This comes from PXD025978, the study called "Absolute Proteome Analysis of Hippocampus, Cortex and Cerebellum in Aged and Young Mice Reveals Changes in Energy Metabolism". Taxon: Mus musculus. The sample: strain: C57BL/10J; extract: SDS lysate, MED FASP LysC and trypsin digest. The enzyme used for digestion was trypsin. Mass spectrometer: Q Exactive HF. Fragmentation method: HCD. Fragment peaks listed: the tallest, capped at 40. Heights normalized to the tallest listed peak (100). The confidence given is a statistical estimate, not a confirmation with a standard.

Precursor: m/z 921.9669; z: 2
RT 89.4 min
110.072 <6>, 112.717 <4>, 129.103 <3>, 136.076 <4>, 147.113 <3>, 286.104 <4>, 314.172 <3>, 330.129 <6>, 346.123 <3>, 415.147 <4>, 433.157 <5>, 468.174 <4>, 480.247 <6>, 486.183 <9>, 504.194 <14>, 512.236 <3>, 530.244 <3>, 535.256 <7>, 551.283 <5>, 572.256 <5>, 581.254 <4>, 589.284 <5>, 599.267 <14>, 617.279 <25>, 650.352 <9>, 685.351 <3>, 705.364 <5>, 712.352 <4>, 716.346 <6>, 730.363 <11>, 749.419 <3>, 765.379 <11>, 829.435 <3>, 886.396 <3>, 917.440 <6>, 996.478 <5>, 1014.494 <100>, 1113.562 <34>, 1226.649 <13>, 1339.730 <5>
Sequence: SSEEALIVPPDAVAVDCK - very high, 99%
Mods: none
Molecular formula: C79H131N19O29S
Precursor mass error: +6.1 ppm
Matched intensity: 82%
Backbone bonds with an ion: 9 of 17
Order not shown by the fragments: S1-E4, P10-D11, A12-V13, A14-C17
What each peak is: [(129.103, "y(1)-H2O"), (147.113, "y(1)"), (286.104, "b(3)-H2O"), (314.172, "EAL internal"), (330.129, "EEA internal"), (346.123, "SEE internal"), (415.147, "b(4)-H2O"), (433.157, "b(4)"), (480.247, "PPDAV internal"), (486.183, "b(5)-H2O"), (504.194, "b(5)"), (535.256, "y(5)"), (551.283, "PPDAVA internal"), (589.284, "a(6)"), (599.267, "b(6)-H2O"), (617.279, "b(6)"), (705.364, "y(7)"), (712.352, "b(7)-H2O"), (730.363, "b(7)"), (829.435, "b(8)"), (917.440, "y(9)"), (996.478, "y(10)-H2O"), (1014.494, "y(10)"), (1113.562, "y(11)"), (1226.649, "y(12)"), (1339.730, "y(13)")]